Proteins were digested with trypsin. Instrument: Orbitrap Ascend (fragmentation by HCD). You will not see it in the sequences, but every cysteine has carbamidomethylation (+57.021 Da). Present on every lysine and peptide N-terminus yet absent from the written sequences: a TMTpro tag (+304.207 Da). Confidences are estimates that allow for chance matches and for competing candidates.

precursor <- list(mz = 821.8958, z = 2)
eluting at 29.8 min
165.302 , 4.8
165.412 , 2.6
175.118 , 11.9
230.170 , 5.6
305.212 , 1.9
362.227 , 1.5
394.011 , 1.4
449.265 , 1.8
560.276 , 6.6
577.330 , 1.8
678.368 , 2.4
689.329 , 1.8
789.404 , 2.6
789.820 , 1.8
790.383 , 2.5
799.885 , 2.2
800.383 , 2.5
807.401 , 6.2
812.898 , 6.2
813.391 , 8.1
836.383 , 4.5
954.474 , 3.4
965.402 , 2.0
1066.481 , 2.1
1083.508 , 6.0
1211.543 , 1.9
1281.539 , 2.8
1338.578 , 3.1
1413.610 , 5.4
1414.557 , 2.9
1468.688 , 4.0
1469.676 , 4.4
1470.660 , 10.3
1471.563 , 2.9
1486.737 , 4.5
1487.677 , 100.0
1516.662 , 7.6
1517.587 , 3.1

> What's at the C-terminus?
It is arginine (R).

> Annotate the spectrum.
  175.118 y1 +R
  560.276 y4 +QQE
  689.329 y5 +E
  836.383 y6 +F
  1066.481 y8 +TE
  1281.539 y10 +SQ
  362.227 b1 +G
  449.265 b2 +S
  577.330 b3 +Q
  678.368 b4 +T
  807.401 b5 +E
  954.474 b6 +F
  1083.508 b7 +E
  1468.688 b10 +QQE
  789.404 b5-H2O
  790.383 b5-NH3
  812.898 p-H2O^2+
  813.391 p-NH3^2+
  305.212 whole tag

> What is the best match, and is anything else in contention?
GSQTEFEQQER
Confidence: 0.99